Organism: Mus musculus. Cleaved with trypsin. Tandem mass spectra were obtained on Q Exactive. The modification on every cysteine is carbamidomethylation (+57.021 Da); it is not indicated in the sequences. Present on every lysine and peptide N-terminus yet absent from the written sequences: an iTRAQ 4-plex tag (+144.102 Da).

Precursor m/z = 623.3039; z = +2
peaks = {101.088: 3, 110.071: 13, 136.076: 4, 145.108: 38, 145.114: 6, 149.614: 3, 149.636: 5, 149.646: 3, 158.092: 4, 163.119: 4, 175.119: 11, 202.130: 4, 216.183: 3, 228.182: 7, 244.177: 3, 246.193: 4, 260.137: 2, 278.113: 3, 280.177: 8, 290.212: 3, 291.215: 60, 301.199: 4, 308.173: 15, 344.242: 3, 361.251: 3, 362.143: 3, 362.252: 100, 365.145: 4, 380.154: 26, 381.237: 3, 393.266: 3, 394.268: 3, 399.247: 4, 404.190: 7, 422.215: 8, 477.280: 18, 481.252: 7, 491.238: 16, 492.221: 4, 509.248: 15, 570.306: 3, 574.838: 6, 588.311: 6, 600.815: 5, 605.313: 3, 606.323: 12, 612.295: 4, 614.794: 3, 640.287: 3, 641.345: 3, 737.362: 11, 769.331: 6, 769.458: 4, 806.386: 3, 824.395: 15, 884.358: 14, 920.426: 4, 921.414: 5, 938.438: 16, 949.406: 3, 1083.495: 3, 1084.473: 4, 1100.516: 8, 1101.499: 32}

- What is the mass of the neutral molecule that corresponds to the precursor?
  1244.593 Da, which is the difference m/z − 1.00728 multiplied by 2.

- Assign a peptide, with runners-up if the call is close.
  YNSMEDAK
Confidence: very high
Alternative assignments: none in contention

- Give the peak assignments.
  immonium Y: 136.076
tag ion: 145.108
a1: 280.177
y1: 291.215
b1: 308.173
y2-18: 344.242
y2: 362.252
y6-17^2: 404.190
b2: 422.215
y3: 477.280
a3: 481.252
b3-18: 491.238
b3-17: 492.221
b3: 509.248
y4-18: 588.311
y4: 606.323
a4: 612.295
p-17^2: 614.794
b4: 640.287
y5: 737.362
b5: 769.331
y6-18: 806.386
y6: 824.395
b6: 884.358
y7-18: 920.426
y7-17: 921.414
y7: 938.438

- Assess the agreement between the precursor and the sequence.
  Calculated m/z: 623.3048; error: -1.5 ppm.

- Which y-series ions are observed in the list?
  y1, y2, y3, y4, y5, y6 and y7.